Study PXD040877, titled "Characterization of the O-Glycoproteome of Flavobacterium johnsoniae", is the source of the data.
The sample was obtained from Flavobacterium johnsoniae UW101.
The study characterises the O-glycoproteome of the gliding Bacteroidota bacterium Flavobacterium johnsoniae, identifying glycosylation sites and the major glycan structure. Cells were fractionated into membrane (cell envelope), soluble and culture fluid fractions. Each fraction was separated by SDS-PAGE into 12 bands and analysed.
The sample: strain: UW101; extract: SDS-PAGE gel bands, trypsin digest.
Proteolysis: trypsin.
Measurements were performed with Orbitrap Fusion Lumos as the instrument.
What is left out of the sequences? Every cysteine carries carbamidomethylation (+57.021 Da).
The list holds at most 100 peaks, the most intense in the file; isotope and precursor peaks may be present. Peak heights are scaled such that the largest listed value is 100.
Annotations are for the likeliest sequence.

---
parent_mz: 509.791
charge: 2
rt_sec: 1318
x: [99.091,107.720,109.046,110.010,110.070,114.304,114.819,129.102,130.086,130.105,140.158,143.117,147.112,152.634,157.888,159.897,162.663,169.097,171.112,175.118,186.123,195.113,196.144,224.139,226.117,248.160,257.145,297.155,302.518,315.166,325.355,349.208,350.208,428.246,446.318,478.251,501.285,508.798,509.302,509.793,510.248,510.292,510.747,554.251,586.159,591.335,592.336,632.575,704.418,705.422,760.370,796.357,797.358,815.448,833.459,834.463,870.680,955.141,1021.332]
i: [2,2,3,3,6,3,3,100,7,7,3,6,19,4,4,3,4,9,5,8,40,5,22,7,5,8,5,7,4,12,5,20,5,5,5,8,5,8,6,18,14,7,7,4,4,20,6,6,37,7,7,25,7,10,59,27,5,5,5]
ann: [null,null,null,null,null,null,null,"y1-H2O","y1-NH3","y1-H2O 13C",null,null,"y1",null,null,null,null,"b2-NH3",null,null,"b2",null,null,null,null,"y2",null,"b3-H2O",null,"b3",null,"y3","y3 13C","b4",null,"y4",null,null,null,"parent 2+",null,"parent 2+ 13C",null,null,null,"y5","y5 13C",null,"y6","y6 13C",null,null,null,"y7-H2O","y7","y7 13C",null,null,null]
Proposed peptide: GKELLETTK [99%]
Modifications: none
Monoisotopic mass: 1017.5706 Da
Share of listed intensity explained: 66%
Protein's organism: Flavobacterium johnsoniae
Neutral mass: 1017.567 Da
Cleavage: one end was not made by the enzyme